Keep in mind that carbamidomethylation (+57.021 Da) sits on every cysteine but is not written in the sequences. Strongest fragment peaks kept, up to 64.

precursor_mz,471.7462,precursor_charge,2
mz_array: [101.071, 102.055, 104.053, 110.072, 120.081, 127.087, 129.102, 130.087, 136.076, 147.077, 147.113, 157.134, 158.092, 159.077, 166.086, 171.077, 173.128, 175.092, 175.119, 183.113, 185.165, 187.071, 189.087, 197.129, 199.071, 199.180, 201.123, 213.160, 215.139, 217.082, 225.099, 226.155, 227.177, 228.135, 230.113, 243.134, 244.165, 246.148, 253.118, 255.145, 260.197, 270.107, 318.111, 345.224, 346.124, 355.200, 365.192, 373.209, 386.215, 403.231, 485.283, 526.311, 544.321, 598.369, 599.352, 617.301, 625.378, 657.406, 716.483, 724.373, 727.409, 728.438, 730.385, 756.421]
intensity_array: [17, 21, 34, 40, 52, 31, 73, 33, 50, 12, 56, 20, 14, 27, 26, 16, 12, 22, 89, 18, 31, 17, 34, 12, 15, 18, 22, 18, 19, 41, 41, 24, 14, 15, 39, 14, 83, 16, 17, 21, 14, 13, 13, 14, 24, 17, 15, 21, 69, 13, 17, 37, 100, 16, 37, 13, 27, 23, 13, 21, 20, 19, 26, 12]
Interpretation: DAMVTHLR - highly likely, 95%
Modifications: none
Bond coverage: 4 of 7
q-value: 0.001
Residues the ladder does not order: D1-A2, T5-L7
Fragment assignments: [(175.119, "y1"), (526.311, "y4"), (625.378, "y5"), (756.421, "y6"), (187.071, "b2"), (318.111, "b3"), (158.092, "y1-NH3"), (255.145, "y4-NH3++"), (159.077, "a2"), (104.053, "imm M"), (110.072, "imm H")]

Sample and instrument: Sample source (organism): Arabidopsis thaliana. The sample: material: anthers; time: flower stage 12-15; genotype: wild type; extract: anti-FLAG immunoprecipitation. The digesting enzyme was trypsin. Tandem mass spectra were obtained on LTQ by means of HCD fragmentation.